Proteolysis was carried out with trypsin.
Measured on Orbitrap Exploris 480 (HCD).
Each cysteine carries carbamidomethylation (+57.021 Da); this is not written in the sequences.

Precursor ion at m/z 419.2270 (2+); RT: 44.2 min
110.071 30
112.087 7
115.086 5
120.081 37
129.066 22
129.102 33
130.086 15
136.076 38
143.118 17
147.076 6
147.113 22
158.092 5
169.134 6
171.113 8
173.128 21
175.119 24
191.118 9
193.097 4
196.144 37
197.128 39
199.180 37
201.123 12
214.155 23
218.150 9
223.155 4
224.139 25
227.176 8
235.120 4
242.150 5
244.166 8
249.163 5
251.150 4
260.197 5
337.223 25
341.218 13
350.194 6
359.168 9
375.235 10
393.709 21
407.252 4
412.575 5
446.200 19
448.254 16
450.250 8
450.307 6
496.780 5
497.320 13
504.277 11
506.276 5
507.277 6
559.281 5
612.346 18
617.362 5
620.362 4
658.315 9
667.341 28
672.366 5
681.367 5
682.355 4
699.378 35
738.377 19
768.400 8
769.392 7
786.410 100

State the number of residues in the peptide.
Residue count: 7.

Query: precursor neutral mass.
Applying (m/z − 1.00728) × 2 yields 836.439 Da.

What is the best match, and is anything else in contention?
VAYELSR
Est. probability: 0.98

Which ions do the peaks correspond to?
- R-NH3 immonium, 112.087
- Y immonium, 136.076
- a2, 143.118
- y1-NH3, 158.092
- b2, 171.113
- y1, 175.119
- y3, 375.235
- y4, 504.277
- y5, 667.341
- y6, 738.377
Another precursor seems to contribute: QIIISSDRPPK, charge 3, m/z 418.58; its peaks: y1 147.113, b2 242.150, y2 244.166, y3 341.218, y4 497.320, y5 612.346, y6 699.378, y7 786.410